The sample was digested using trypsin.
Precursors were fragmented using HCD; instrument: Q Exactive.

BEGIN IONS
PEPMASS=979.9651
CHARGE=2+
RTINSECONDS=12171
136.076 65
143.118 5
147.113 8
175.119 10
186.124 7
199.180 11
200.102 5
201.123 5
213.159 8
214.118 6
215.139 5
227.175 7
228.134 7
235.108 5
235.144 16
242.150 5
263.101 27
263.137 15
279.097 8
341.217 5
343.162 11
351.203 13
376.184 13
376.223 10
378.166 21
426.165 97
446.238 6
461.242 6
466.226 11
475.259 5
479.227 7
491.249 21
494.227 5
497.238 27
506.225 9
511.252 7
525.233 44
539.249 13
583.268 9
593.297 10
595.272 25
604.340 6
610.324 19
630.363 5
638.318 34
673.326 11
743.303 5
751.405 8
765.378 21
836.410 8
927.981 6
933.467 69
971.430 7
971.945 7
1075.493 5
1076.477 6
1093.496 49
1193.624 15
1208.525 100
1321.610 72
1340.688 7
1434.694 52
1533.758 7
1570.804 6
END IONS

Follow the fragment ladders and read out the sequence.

Precursor m/z 979.9651, charge 2+, neutral mass 1957.916 Da.

Start at 19.018 (water plus a proton) and follow the y series from the C-terminus:
y1 147.113: +128.095 = K
y3 351.203: +204.090 = a gap, perhaps F + G
y4 466.226: +115.023 = D
y5 595.272: +129.046 = E
y7 765.378: +170.106 = a gap, perhaps A + V, or G + L/I
y8 836.410: +71.032 = A
y9 933.467: +97.057 = P
y10 1093.496: +160.029 = C(+57.02)
y11 1208.525: +115.029 = D
y12 1321.610: +113.085 = L/I
y13 1434.694: +113.084 = L/I
y14 1533.758: +99.064 = V
Intact peptide (MH+) less the final y ion: 425.16 = an unassigned stretch

The b series is read from the N-terminus and starts from a proton (1.007):
b2 263.101: +262.094 = a gap, perhaps D + F, or M + M
b3 426.165: +163.064 = Y
b4 525.233: +99.068 = V
b5 638.318: +113.085 = L/I
b6 751.405: +113.087 = L/I

Together the steps give [gap 262.094]YVLLDC(+57.02)PA[gap 170.106]ED[gap 204.090]K, with each open stretch written as its mass. Any L could be I.

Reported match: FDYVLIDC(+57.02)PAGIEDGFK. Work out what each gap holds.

FD accounts for the 262.094 gap (calc. 262.095).
GI accounts for the 170.106 gap (calc. 170.106).
GF accounts for the 204.090 gap (calc. 204.090).
Its calculated mass is 1957.913 Da, and the precursor gives 1957.916.

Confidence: high
Ion assignments:
- 136.076: immonium Y
- 147.113: y1
- 199.180: LI-CO internal
- 213.159: VL internal
- 227.175: LI internal
- 235.108: a2
- 235.144: YV-CO internal
- 242.150: AGI internal
- 263.101: b2
- 263.137: YV internal
- 279.097: DY internal
- 351.203: y3
- 376.223: YVL internal
- 378.166: DYV internal
- 426.165: b3
- 466.226: y4
- 491.249: DYVL internal
- 497.238: a4
- 525.233: b4
- 583.268: PAGIED internal
- 595.272: y5
- 610.324: a5
- 638.318: b5
- 751.405: b6
- 765.378: y7
- 836.410: y8
- 933.467: y9
- 1075.493: y10-H2O
- 1076.477: y10-NH3
- 1093.496: y10
- 1208.525: y11
- 1321.610: y12
- 1434.694: y13
- 1533.758: y14